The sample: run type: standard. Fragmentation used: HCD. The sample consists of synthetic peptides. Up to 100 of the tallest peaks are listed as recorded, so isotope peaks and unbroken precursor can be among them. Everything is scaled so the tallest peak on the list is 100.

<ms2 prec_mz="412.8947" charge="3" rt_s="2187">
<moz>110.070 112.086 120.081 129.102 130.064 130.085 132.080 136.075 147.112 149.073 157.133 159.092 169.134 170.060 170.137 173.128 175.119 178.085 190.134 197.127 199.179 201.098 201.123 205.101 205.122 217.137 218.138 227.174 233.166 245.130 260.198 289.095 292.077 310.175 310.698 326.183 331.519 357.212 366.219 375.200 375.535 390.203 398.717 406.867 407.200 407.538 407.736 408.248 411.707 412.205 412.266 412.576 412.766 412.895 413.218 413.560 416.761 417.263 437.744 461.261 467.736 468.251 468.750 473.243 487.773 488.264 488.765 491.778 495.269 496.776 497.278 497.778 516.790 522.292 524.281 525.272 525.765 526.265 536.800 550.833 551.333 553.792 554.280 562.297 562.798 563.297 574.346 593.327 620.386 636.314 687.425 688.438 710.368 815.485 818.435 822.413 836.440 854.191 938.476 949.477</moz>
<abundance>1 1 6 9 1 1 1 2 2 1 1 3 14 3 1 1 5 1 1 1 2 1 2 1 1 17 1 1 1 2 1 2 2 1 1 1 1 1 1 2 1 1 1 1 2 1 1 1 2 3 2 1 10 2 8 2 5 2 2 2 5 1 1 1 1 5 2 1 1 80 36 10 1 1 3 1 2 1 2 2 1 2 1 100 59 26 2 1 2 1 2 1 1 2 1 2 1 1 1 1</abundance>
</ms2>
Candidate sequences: {"IMC(+57.02)QLLFRR": "99%"}
Modified residues: carbamidomethylation on C3
Formula: C54H93N17O12S2
Precursor mass error: -0.7 ppm
Order not fixed by the main ion series: Q4-R8
Fragment annotation: {"112.086": "immonium R-NH3", "120.081": "immonium F", "175.119": "y1+", "199.179": "internal LL-CO", "217.137": "a2+", "218.138": "a2+ iso1", "227.174": "internal LL", "245.130": "b2+", "289.095": "internal C(+57.02)Q", "292.077": "internal MC(+57.02)", "331.519": "y7+++", "375.200": "y8+++", "375.535": "y8+++ iso1", "408.248": "y6-NH3++", "412.895": "parent+++", "416.761": "y6++", "417.263": "internal LFR", "461.261": "y3-NH3+", "488.264": "y7-NH3++", "488.765": "y7-NH3++ iso1", "496.776": "y7++", "497.278": "y7++ iso1", "497.778": "y7++ iso2", "562.297": "y8++", "562.798": "y8++ iso1", "563.297": "y8++ iso2", "574.346": "y4-NH3+", "687.425": "y5-NH3+", "815.485": "y6-NH3+"}